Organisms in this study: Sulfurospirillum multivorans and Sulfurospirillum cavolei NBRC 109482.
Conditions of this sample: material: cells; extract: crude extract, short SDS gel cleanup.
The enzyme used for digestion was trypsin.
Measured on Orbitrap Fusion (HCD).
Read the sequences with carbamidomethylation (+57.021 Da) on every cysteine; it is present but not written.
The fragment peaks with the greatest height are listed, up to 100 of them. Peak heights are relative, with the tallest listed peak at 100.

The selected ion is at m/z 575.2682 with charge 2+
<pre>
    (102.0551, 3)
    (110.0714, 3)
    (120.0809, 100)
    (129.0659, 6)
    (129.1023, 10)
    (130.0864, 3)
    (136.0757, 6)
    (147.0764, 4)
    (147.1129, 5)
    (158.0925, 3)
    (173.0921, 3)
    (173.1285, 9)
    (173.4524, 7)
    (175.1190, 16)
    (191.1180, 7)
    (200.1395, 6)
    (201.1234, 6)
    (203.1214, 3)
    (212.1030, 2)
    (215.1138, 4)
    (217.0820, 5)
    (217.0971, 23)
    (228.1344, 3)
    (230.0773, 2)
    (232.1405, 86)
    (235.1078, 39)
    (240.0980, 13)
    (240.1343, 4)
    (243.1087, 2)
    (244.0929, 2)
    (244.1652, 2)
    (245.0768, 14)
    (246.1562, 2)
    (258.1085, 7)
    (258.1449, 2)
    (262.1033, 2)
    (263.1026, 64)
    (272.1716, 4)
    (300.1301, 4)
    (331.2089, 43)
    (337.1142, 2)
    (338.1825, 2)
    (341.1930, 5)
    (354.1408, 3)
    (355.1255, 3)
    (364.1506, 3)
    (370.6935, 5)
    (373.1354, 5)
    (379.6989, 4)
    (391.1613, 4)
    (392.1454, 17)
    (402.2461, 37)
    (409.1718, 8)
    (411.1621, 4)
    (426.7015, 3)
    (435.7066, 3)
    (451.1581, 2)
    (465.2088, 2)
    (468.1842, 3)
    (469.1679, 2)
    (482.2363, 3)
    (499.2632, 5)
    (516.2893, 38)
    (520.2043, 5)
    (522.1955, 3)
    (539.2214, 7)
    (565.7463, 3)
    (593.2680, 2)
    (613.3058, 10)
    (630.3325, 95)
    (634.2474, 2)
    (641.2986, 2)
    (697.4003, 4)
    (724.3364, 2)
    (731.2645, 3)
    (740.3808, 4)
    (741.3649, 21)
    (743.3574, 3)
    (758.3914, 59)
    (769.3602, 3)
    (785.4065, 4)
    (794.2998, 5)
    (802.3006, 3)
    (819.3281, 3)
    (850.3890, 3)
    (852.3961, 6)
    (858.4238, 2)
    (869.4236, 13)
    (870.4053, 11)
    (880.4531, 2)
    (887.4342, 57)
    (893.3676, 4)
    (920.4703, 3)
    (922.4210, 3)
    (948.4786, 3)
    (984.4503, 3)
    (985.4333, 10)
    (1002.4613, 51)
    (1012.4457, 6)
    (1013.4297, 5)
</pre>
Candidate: FDEQNNAVGR
Chance of being right: 99%
PTMs: none
Elemental formula: C47H72N16O18
Monoisotopic mass: 1148.5210 Da
Precursor mass error: +0.7 ppm
Share of listed intensity explained: 77%
From protein: ATPase AAA-type core domain-containing protein (SMUL_0965, A0AA86AMC2)
Taxon: Sulfurospirillum multivorans
Observed mass: 1148.522 Da
Annotation: 102.0551 = immonium E; 120.0809 = immonium F; 158.0925 = y1-NH3; 175.1190 = y1; 215.1138 = y2-NH3; 217.0820 = internal DE-CO; 228.1344 = internal AVG; 232.1405 = y2; 235.1078 = a2; 240.0980 = internal EQ-H2O; 243.1087 = internal QN; 245.0768 = internal DE; 258.1085 = internal EQ; 263.1026 = b2; 300.1301 = internal NNA; 331.2089 = y3; 355.1255 = internal DEQ-H2O; 364.1506 = a3; 373.1354 = internal DEQ; 379.6989 = y7^2+; 392.1454 = b3; 402.2461 = y4; 435.7066 = y8-NH3^2+; 499.2632 = y5-NH3; 516.2893 = y5; 520.2043 = b4; 613.3058 = y6-NH3; 630.3325 = y6; 634.2474 = b5; 731.2645 = b6-NH3; 741.3649 = y7-NH3; 758.3914 = y7; 802.3006 = b7-NH3; 819.3281 = b7; 869.4236 = y8-H2O; 870.4053 = y8-NH3; 887.4342 = y8; 984.4503 = y9-H2O; 985.4333 = y9-NH3; 1002.4613 = y9